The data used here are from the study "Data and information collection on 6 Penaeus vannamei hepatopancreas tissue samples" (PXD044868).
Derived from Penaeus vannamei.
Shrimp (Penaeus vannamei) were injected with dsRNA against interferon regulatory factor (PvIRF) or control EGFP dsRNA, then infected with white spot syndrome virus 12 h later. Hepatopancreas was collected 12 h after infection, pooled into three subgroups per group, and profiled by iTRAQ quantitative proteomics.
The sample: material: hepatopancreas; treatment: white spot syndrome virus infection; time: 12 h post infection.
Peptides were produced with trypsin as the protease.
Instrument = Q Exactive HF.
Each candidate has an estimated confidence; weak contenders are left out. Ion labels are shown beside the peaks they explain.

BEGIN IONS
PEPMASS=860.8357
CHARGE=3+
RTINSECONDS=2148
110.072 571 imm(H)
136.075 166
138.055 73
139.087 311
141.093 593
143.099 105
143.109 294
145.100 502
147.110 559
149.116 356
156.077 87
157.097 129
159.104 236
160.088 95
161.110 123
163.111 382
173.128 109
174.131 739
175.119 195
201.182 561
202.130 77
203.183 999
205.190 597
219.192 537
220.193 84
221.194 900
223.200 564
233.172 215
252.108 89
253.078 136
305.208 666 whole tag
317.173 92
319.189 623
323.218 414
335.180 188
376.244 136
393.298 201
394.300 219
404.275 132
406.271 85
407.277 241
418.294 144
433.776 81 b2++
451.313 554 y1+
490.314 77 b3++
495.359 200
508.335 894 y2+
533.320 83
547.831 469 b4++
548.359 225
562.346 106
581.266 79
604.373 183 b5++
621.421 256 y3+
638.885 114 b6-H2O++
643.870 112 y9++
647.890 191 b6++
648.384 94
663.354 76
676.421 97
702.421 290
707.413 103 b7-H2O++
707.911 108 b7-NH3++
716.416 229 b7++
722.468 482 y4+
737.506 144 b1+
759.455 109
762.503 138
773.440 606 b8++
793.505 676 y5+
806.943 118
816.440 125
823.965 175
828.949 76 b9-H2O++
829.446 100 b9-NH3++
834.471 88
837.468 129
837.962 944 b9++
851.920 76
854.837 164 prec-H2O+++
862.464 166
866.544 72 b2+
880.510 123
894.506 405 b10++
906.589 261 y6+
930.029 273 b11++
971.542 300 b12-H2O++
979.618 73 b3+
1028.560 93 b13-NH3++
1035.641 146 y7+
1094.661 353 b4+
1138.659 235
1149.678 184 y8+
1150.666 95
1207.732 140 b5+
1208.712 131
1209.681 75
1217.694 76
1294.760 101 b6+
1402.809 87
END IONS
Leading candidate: [iTRAQ8plex]-K[iTRAQ8plex]ELDLSHNEIATIGK[iTRAQ8plex]
Estimated probability: 0.99
Modified residues: an iTRAQ 8-plex tag on the N-terminus, an iTRAQ 8-plex tag on K1 and an iTRAQ 8-plex tag on K15
Cleavages seen: 14 of 14
Protein match: Putative membrane glycoprotein LIG-1 (C7M84_001429, A0A3R7SXD1)
Organism: Penaeus vannamei
Observed mass: 2579.485 Da
Cleavage: one end was not made by the enzyme